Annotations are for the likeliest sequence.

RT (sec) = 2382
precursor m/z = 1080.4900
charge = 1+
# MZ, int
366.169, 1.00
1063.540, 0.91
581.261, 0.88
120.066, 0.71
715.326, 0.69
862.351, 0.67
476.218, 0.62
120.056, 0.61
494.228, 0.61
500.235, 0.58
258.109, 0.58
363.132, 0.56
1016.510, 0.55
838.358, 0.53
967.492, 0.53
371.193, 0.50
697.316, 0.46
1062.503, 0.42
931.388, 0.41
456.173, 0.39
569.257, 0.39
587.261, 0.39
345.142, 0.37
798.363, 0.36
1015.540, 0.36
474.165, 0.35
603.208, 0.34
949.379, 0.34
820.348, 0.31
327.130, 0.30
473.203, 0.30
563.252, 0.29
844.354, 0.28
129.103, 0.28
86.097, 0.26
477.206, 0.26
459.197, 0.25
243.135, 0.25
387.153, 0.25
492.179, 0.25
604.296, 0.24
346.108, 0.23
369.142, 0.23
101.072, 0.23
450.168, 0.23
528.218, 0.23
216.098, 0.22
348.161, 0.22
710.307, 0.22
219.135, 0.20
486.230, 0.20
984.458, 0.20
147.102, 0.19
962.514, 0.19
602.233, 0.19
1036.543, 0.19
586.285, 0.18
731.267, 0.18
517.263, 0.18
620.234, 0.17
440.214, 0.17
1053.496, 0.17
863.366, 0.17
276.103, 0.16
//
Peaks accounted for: 219.135 is y2 +SL | 366.169 is y3 +M[Oxidation] | 494.228 is y4 +Q | 581.261 is y5 +S | 710.307 is y6 +E | 838.358 is y7 +Q | 243.135 is b2 +IE | 371.193 is b3 +Q | 500.235 is b4 +E | 587.261 is b5 +S | 715.326 is b6 +Q | 862.351 is b7 +M[Oxidation] | 949.379 is b8 +S | 348.161 is y3-H2O | 476.218 is y4-H2O | 477.206 is y4-NH3 | 517.263 is y5-CH4SO | 563.252 is y5-H2O | 820.348 is y7-H2O | 569.257 is b5-H2O | 697.316 is b6-H2O | 798.363 is b7-CH4SO | 844.354 is b7-H2O | 931.388 is b8-H2O | 216.098 is SQ internal | 258.109 is EQ internal | 276.103 is QM[Oxidation] internal | 327.130 is QES-H2O internal | 345.142 is QES internal | 363.132 is SQM[Oxidation] internal | 369.142 is EQE-H2O internal | 387.153 is EQE internal | 450.168 is SQM[Oxidation]S internal | 492.179 is ESQM[Oxidation] internal | 86.097 is imm(L/I) | 101.072 is imm(Q)
Likeliest peptide: IEQESQM[Oxidation]SL [almost certain, 99%]
Formula: C43H73N11O19S; Theoretical neutral mass: 1079.4805 Da; Mass error: +2.1 ppm; Intensity explained: 62%

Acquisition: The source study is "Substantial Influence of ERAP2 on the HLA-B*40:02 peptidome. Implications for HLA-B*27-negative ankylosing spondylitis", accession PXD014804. Sample from Homo sapiens. Sample details: strain: HMy2.C1R transfected with HLA-B*40:02; material: B lymphoblastoid cells; extract: HLA class I-bound peptides (W6/32 immunoaffinity, acid elution). No enzymatic digestion preceded the measurement of these peptides. The instrument was Q Exactive, and the fragmentation method was HCD.